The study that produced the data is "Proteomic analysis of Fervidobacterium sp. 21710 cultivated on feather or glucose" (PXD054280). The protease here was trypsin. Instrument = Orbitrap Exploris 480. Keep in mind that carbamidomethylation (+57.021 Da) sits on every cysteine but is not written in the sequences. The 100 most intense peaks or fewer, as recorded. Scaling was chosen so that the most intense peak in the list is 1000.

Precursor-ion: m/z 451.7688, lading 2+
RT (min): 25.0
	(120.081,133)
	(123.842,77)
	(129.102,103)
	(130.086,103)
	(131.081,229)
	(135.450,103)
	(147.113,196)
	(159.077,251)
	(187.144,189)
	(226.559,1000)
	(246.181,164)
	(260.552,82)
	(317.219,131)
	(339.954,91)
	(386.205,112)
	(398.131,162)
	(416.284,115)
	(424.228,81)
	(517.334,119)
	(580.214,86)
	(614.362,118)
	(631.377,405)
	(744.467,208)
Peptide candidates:
1. GTLNTVAVK [99%]
Modifications: none | Formula: C39H71N11O13 | Calculated monoisotopic mass: 901.5233 Da | Mass error: -0.3 ppm | Intensity explained: 50% | Backbone bonds with an ion: 7 of 8 | Order not fixed by the main ion series: G1-T2
Fragment matches:
- y1-H2O, 129.102
- y1-NH3, 130.086
- a2, 131.081
- y1, 147.113
- b2, 159.077
- y2, 246.181
- y3, 317.219
- b4, 386.205
- y4, 416.284
- y5, 517.334
- y6, 631.377
- y7, 744.467